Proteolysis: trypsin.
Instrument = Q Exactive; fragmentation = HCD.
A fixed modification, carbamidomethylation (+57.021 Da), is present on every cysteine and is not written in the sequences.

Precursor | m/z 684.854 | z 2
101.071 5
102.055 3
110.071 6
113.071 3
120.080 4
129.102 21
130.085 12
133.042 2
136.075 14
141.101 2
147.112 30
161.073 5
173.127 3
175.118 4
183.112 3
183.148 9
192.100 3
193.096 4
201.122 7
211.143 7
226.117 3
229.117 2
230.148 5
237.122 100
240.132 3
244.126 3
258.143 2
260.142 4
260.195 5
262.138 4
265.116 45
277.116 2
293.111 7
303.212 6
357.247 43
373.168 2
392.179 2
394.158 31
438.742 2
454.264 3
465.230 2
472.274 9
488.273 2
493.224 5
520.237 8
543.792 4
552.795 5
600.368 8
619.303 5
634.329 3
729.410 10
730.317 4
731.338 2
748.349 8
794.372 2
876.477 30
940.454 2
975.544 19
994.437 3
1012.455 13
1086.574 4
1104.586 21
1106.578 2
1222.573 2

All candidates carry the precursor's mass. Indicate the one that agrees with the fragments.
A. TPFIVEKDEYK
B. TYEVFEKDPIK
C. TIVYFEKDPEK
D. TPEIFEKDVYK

Answer: B (TYEVFEKDPIK).

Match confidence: confident
Fragment ions:
imm. E: 102.055
imm. F: 120.080
y1-H2O: 129.102
y1-NH3: 130.085
imm. Y: 136.075
y1: 147.112
internal PI-CO: 183.148
internal EV-CO: 201.122
internal PI: 211.143
internal EV: 229.117
internal EK-CO: 230.148
a2: 237.122
internal EK-H2O: 240.132
internal KD: 244.126
internal EK: 258.143
y2: 260.195
b2: 265.116
internal FE: 277.116
internal YE: 293.111
y3: 357.247
internal EKD: 373.168
internal YEV: 392.179
b3: 394.158
y7 2+: 438.742
y4-H2O: 454.264
a4: 465.230
y4: 472.274
y8 2+: 488.273
b4: 493.224
internal FEKD: 520.237
y9-H2O 2+: 543.792
y9 2+: 552.795
y5: 600.368
y10 2+: 634.329
y6: 729.410
y7: 876.477
y8: 975.544
b8-H2O: 994.437
b8: 1012.455
y9-H2O: 1086.574
y9: 1104.586